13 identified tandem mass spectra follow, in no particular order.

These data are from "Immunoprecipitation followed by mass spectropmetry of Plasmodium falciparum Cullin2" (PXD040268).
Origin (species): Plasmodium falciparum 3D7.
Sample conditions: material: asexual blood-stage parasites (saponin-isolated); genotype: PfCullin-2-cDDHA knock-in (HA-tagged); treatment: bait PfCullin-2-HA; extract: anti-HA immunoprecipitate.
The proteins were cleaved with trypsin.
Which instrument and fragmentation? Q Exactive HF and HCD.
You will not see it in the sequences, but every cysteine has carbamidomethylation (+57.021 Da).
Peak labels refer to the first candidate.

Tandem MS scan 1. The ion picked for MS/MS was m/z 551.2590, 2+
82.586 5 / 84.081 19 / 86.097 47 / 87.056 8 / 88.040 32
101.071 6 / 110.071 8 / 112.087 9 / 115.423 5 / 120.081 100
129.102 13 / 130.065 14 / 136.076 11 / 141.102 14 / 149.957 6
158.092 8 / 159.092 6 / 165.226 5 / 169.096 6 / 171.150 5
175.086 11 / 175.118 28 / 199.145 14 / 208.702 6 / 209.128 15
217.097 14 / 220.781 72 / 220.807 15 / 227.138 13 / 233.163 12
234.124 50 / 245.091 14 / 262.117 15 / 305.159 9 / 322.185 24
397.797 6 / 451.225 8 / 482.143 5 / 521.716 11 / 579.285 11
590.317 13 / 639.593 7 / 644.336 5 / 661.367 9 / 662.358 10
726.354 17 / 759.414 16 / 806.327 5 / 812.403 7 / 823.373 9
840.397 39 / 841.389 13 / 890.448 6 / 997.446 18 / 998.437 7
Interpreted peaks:
a1+ 87.056
Imm-Q 101.071
Imm-R-NH3 112.087
Imm-F 120.081
y1-NH3+ 158.092
y1+ 175.118
a2+ 234.124
b2-NH3+ 245.091
b2+ 262.117
y2-NH3+ 305.159
y2+ 322.185
y3+ 451.225
y4+ 579.285
y5+ 726.354
y6-NH3+ 823.373
y6+ 840.397
Interpretation: NFNFQEFR (0.99)

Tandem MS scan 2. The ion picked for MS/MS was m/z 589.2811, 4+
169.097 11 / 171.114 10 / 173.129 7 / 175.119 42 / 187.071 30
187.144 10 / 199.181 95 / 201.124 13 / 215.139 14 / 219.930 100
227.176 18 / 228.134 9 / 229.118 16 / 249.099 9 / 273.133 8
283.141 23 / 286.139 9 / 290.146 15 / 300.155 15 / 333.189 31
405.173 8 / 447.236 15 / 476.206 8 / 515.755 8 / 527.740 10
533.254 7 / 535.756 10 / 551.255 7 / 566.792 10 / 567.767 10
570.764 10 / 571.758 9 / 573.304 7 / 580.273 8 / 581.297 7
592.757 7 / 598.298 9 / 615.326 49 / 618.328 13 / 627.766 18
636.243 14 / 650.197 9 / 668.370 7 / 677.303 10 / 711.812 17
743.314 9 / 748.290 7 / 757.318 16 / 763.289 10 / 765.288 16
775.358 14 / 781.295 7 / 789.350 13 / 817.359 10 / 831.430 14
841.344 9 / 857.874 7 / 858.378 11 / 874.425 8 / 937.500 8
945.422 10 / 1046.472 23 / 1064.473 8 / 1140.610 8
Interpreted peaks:
a2+ 199.181
b2+ 227.176
internal-PAN 283.141
internal-DAV 286.139
internal-IDA 300.155
y2+ 333.189
y3+ 447.236
y5-NH3+ 598.298
y5+ 615.326
y12-H2O++ 711.812
y6+ 775.358
y13++ 789.350
y14++ 857.874
y14++ isotope 858.378
y7+ 874.425
y9+ 1046.472
y18++ 1064.473
Interpretation: IIDAVQHHEQHGDVCPANWK (0.90)

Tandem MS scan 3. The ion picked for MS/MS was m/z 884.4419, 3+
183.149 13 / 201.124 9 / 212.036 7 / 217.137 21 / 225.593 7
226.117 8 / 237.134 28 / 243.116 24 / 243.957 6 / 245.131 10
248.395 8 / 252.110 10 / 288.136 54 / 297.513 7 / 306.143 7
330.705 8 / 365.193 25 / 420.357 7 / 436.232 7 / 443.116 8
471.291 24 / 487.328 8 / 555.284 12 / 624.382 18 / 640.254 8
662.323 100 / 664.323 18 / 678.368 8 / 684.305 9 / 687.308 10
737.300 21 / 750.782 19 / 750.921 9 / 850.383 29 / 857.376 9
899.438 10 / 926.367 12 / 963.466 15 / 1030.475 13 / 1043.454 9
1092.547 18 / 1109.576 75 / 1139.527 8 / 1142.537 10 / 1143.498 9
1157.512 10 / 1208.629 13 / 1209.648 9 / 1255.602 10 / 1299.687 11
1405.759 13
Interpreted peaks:
b3+ 288.136
internal-HNI 365.193
y4+ 487.328
y9++ 555.284
y5+ 624.382
internal-PLCDHN 737.300
y7+ 899.438
y9-NH3+ 1092.547
y9+ 1109.576
y10+ 1208.629
Interpretation: GVMLSNENFHNTVVPLCDHNIIK (0.90)

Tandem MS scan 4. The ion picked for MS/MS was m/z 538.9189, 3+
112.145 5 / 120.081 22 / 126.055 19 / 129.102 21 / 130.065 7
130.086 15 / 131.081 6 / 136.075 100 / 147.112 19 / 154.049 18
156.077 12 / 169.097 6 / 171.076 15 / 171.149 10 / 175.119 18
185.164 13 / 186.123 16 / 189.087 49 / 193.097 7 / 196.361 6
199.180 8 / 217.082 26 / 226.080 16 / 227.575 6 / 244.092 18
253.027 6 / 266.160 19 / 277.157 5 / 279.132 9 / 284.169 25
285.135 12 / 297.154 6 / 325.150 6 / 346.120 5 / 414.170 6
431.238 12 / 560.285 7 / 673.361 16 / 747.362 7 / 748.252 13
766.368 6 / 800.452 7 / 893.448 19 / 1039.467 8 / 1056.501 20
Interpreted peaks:
Imm-F 120.081
y1-H2O+ 129.102
y1-NH3+ 130.086
Imm-Y 136.075
y1+ 147.112
a2+ 189.087
b2+ 217.082
internal-EN-H2O 226.080
internal-EN 244.092
y2-H2O+ 266.160
y2+ 284.169
internal-FH 285.135
b3+ 346.120
y3+ 431.238
y4+ 560.285
y5+ 673.361
y7+ 893.448
y8-NH3+ 1039.467
y8+ 1056.501
Interpretation: SEENVYGYLEFHK (0.99)

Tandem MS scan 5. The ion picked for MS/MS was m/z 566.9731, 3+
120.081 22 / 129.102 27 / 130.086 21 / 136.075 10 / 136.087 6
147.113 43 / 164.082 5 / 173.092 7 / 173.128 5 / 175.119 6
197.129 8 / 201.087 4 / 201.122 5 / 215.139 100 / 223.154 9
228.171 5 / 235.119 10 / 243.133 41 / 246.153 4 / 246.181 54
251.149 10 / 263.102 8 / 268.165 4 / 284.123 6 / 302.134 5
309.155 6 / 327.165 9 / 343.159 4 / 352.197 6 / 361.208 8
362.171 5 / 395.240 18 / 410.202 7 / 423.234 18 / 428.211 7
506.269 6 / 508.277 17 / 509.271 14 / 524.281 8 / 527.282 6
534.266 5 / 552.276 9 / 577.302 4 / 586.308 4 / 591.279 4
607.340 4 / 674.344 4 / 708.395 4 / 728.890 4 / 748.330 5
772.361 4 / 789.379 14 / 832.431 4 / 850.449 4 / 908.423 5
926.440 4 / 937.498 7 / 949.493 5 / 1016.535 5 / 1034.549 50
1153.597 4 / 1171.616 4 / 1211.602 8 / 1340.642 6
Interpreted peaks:
Imm-F 120.081
y1-H2O+ 129.102
y1-NH3+ 130.086
y1+ 147.113
internal-AT 173.092
internal-TV-CO 173.128
internal-EA 201.087
internal-TV 201.122
a2+ 215.139
internal-LH-CO 223.154
y2-H2O+ 228.171
internal-HP 235.119
b2+ 243.133
y2+ 246.181
internal-LH 251.149
internal-FD 263.102
internal-EAT-H2O 284.123
internal-EAT 302.134
internal-PTQ-H2O 309.155
internal-PTQ 327.165
internal-TLH 352.197
y3+ 361.208
internal-VFD 362.171
internal-ATLH 423.234
internal-PTQT 428.211
y4+ 508.277
y9-NH3++ 509.271
internal-PTQTV 527.282
y10-H2O++ 577.302
y10++ 586.308
y5+ 607.340
y6+ 708.395
y13++ 728.890
y8+ 937.498
y9-H2O+ 1016.535
y9+ 1034.549
y10-H2O+ 1153.597
y10+ 1171.616
Interpretation: LEATLHPTQTVFDVK (0.99)

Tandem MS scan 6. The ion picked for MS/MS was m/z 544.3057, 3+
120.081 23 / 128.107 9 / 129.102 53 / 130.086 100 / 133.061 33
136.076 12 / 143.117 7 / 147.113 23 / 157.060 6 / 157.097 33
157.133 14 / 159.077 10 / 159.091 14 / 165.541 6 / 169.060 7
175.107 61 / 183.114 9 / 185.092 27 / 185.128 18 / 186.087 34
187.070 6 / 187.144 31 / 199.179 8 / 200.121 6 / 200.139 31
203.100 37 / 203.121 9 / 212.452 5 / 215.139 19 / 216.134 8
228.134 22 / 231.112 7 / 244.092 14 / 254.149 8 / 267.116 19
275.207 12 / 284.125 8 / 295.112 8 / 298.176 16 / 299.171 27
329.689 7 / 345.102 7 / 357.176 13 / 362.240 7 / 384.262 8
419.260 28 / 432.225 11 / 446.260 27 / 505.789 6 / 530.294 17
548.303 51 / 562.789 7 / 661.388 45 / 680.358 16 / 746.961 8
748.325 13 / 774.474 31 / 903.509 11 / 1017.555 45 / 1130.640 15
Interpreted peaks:
y1-H2O+ 129.102
y1-NH3+ 130.086
y1+ 147.113
internal-IA-CO 157.133
internal-EG-CO 159.077
internal-EG-H2O 169.060
a2+ 175.107
b2-H2O+ 185.092
internal-IA 185.128
internal-AN 186.087
internal-EG 187.070
internal-TI-CO 187.144
internal-NI-CO 200.139
b2+ 203.100
internal-TI 215.139
internal-SK 216.134
internal-NI 228.134
internal-NE 244.092
y2+ 275.207
b3-H2O+ 298.176
internal-IAN 299.171
internal-INE 357.176
y3+ 362.240
y4+ 419.260
y5-H2O+ 530.294
y5+ 548.303
y6+ 661.388
y7+ 774.474
y8+ 903.509
y9+ 1017.555
y10+ 1130.640
Interpretation: TTIANINELIEGSKK (0.99)

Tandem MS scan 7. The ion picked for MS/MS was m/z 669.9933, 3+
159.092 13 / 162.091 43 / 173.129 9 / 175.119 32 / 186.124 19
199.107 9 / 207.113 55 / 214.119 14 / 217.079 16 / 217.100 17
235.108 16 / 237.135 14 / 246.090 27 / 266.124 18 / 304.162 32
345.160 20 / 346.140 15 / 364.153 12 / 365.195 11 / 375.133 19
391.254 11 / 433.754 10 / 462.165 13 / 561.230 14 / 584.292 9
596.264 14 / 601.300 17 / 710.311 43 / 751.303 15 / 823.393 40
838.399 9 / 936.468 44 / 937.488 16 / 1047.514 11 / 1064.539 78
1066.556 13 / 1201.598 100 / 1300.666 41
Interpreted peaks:
y1+ 175.119
internal-NV-CO 186.124
a2+ 207.113
internal-NV 214.119
b2-H2O+ 217.100
b2+ 235.108
internal-VH 237.135
internal-MN 246.090
internal-HQ 266.124
y2+ 304.162
internal-MNV 345.160
b3-H2O+ 346.140
b3+ 364.153
internal-VHQ 365.195
internal-EMN 375.133
internal-SEMN 462.165
y4+ 596.264
y9++ 601.300
y5+ 710.311
y6+ 823.393
y8-NH3+ 1047.514
y8+ 1064.539
y9+ 1201.598
y10+ 1300.666
Interpretation: FSEMNVVHQILNYEER (0.99)

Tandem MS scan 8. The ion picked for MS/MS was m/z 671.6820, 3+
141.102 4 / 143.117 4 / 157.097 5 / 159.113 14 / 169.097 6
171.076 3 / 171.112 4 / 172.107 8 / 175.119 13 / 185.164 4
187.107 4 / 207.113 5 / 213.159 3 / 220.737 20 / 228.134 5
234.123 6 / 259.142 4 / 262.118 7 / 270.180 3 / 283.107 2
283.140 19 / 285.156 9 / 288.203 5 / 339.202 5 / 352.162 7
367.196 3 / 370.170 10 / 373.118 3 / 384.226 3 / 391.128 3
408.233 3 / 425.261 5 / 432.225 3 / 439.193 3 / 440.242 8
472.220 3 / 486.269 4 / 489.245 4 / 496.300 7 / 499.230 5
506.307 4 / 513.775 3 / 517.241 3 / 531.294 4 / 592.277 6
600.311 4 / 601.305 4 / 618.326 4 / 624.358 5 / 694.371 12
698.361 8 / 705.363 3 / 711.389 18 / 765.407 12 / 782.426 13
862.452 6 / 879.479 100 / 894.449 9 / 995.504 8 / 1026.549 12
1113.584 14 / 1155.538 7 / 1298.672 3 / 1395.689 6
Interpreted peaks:
internal-PA-CO 141.102
internal-GL-CO 143.117
b2+ 157.097
internal-PA 169.097
internal-GL 171.112
y1+ 175.119
internal-LN 228.134
internal-NF-CO 234.123
internal-NF 262.118
b3+ 270.180
internal-PGQ 283.140
internal-GLN 285.156
y2+ 288.203
b4-NH3+ 367.196
internal-SPGQ 370.170
b4+ 384.226
y3-NH3+ 408.233
y3+ 425.261
internal-GLNF 432.225
y8++ 440.242
y4+ 496.300
y9++ 513.775
internal-PGQSF 517.241
b5+ 531.294
b6-H2O+ 600.311
b6-NH3+ 601.305
b6+ 618.326
y5+ 624.358
y6-NH3+ 694.371
y13++ 698.361
y6+ 711.389
y7-NH3+ 765.407
y7+ 782.426
y8-NH3+ 862.452
y8+ 879.479
y9+ 1026.549
y10+ 1113.584
y12+ 1298.672
Interpretation: VGLNFSPGQSFPASQAHLR (0.99)

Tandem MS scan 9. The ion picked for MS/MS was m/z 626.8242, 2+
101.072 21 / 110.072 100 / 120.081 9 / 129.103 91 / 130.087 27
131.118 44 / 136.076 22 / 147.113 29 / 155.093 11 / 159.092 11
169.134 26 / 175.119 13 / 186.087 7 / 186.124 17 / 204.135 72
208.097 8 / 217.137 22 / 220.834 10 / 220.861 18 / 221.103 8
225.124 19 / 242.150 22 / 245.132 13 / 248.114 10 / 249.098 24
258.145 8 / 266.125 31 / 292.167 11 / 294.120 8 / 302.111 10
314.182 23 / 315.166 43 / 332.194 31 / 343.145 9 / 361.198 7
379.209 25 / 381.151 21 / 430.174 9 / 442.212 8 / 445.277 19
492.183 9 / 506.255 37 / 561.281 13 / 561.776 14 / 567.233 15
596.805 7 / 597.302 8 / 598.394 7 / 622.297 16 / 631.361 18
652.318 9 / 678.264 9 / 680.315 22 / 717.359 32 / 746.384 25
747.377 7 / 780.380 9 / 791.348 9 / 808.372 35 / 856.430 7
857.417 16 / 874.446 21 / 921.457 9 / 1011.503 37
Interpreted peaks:
y1-H2O+ 129.103
y1-NH3+ 130.087
Imm-Y 136.076
y1+ 147.113
a2+ 217.137
b2+ 245.132
y2-H2O+ 258.145
y9-H2O++ 561.281
y9-NH3++ 561.776
y6+ 717.359
b6-H2O+ 746.384
Interpretation: LMYKPMNVEK (0.90)

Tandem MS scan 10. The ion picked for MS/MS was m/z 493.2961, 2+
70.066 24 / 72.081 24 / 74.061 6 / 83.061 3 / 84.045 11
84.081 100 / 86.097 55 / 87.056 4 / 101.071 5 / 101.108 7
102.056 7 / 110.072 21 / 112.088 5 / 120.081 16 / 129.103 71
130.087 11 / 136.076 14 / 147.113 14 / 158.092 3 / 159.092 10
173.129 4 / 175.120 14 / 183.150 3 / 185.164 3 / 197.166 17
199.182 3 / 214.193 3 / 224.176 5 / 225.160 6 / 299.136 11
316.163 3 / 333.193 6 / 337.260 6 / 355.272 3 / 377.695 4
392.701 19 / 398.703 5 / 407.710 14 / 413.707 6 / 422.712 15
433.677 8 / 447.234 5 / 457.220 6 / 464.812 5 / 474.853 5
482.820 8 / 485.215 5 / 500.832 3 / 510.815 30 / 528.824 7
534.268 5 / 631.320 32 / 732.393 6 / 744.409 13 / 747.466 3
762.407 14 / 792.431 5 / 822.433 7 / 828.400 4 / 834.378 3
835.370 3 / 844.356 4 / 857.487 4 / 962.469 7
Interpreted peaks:
Imm-P 70.066
Imm-K-NH3 84.081
Imm-L/I 86.097
Imm-N 87.056
a1+ 101.108
y1-H2O+ 129.103
y1-NH3+ 130.087
y1+ 147.113
Imm-W 159.092
a2+ 214.193
b2-H2O+ 224.176
b2-NH3+ 225.160
internal-PSN 299.136
y5++ 316.163
y2+ 333.193
b3-H2O+ 337.260
b3+ 355.272
y3+ 447.234
internal-PSNW 485.215
y4+ 534.268
y5+ 631.320
y6+ 744.409
y7+ 857.487
Interpretation: KLLPSNWK (0.99)

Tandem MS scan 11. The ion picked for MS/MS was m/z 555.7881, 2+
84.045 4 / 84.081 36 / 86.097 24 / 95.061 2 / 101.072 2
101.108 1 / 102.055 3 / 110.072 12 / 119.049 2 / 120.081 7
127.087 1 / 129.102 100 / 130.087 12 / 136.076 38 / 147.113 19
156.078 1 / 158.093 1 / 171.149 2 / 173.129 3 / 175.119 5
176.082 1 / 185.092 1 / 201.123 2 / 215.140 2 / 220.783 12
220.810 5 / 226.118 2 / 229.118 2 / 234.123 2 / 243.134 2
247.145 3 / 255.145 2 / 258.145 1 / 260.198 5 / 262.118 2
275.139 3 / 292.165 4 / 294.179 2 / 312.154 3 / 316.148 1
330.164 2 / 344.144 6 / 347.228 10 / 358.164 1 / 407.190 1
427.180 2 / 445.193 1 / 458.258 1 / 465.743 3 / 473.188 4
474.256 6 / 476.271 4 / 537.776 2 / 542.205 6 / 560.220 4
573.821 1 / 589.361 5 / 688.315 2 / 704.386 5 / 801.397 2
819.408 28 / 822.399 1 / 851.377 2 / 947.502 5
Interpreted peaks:
Imm-E-H2O 84.045
Imm-K-NH3 84.081
Imm-L/I 86.097
Imm-K 101.108
Imm-E 102.055
y1-H2O+ 129.102
y1-NH3+ 130.087
Imm-Y 136.076
y1+ 147.113
internal-SI-CO 173.129
internal-SI 201.123
internal-LE-CO 215.140
internal-DL 229.118
internal-LE 243.134
y2+ 260.198
b2-NH3+ 275.139
b2+ 292.165
internal-LES-H2O 312.154
internal-LES 330.164
internal-DDL 344.144
y3+ 347.228
b3+ 407.190
internal-DLES 445.193
y4-H2O+ 458.258
y8-NH3++ 465.743
internal-DDLE 473.188
y8++ 474.256
y4+ 476.271
y5+ 589.361
y6+ 704.386
y7-H2O+ 801.397
y7+ 819.408
b7+ 851.377
y8+ 947.502
Interpretation: YKDDLESIK (0.99)

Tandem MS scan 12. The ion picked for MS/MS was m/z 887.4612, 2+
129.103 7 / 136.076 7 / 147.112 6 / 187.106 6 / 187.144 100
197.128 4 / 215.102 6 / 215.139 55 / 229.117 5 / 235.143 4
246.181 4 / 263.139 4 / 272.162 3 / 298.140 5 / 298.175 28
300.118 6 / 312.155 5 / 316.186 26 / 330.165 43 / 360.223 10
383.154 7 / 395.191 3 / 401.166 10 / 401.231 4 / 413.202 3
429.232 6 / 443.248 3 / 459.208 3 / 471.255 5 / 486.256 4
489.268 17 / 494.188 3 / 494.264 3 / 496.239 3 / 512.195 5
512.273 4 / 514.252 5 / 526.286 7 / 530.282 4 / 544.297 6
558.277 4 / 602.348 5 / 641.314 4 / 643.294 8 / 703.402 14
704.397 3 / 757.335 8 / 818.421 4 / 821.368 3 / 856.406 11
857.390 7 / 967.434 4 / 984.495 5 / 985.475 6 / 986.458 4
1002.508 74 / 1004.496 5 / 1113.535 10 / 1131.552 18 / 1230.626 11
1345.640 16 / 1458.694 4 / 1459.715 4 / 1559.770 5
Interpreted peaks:
y1-H2O+ 129.103
y1+ 147.112
internal-DV-CO 187.106
a2+ 187.144
b2-H2O+ 197.128
internal-DV 215.102
b2+ 215.139
internal-LD 229.117
y2+ 246.181
b3-H2O+ 298.175
internal-PSD 300.118
internal-TLD-H2O 312.155
b3+ 316.186
internal-TLD 330.165
y3+ 360.223
internal-PSDT 401.166
internal-VEPS 413.202
internal-TLDV 429.232
internal-ITLD 443.248
internal-DTIE 459.208
y4-H2O+ 471.255
y4+ 489.268
internal-PSDTI 514.252
b5-H2O+ 526.286
b5+ 544.297
y5+ 602.348
internal-PSDTIE 643.294
y6+ 703.402
y7+ 818.421
y9-H2O+ 984.495
y9-NH3+ 985.475
y9+ 1002.508
y10-H2O+ 1113.535
y10+ 1131.552
y11+ 1230.626
y12+ 1345.640
y14+ 1559.770
Interpretation: TITLDVEPSDTIENVK (0.99)

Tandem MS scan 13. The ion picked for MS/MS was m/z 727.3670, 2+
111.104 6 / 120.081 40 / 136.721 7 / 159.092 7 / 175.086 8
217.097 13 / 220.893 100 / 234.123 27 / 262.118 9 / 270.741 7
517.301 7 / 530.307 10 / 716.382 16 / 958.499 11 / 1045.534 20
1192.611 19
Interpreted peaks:
Imm-F 120.081
Imm-W 159.092
a2+ 234.123
b2+ 262.118
y4+ 530.307
y5+ 716.382
y7+ 958.499
y8+ 1045.534
y9+ 1192.611
Interpretation: NFFSELWQNIR (0.99)